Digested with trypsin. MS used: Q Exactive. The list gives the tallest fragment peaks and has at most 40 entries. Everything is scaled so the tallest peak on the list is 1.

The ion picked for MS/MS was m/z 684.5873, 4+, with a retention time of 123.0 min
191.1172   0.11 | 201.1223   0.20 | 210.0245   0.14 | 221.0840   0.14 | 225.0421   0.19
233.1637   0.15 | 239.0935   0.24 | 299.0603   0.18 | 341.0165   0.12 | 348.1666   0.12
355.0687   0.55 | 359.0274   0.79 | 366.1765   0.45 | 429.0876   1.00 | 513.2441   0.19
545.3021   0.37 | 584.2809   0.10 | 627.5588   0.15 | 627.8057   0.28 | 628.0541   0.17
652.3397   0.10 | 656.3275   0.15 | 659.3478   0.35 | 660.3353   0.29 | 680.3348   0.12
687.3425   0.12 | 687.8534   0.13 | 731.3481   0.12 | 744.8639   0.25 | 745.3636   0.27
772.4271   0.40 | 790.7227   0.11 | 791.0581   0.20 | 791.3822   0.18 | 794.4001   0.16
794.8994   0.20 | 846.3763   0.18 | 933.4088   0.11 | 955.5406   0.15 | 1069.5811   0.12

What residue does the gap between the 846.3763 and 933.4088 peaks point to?
That is a gap of 87.0325, so it matches serine (S) (residue mass 87.0320).

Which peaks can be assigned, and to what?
{"y(5)": 545.3021, "y(6)": 659.3478, "y(7)": 772.4271, "y(14)^2": 744.8639, "y(15)^2": 794.4001, "y(22)^3": 790.7227, "y(23)^4": 627.5588, "b(3)": 366.1765, "b(4)": 513.2441, "b(5)": 584.2809, "b(6)": 731.3481, "b(7)": 846.3763, "b(8)": 933.4088, "b(3)-18": 348.1666, "a(2)": 201.1223, "prec-17^4": 680.3348, "y(23)^4 iso1": 627.8057, "y(23)^4 iso2": 628.0541, "y(14)^2 iso1": 745.3636, "y(22)^3 iso1": 791.0581, "y(15)^2 iso1": 794.8994}

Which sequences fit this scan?
DLHFAFDSSKVDAADSEKLNGIAER 99%